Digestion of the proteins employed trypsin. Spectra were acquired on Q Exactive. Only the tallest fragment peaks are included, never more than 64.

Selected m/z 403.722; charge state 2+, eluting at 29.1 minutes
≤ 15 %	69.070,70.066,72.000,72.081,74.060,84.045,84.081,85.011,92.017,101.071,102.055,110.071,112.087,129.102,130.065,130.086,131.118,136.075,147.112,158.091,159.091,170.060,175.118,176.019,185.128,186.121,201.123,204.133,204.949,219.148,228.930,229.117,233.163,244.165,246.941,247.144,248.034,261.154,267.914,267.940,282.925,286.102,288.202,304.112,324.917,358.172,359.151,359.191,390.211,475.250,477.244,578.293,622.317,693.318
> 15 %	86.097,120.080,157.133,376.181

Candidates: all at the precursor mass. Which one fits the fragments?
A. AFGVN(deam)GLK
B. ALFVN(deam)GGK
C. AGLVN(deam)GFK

B
A count of matched b and y ions gives 1 for A, 7 for B and 1 for C.

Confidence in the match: almost certain
Interpreted peaks: 147.11 -> y1 | 204.13 -> y2 | 261.15 -> y3 | 376.18 -> y4 | 475.25 -> y5 | 622.32 -> y6 | 185.13 -> b2 | 129.10 -> y1-H2O | 130.09 -> y1-NH3 | 186.12 -> y2-H2O | 358.17 -> y4-H2O | 359.15 -> y4-NH3 | 157.13 -> a2 | 219.15 -> int. FV-CO | 247.14 -> int. FV | 72.08 -> immonium V | 84.08 -> immonium K-NH3 | 86.10 -> immonium L/I | 120.08 -> immonium F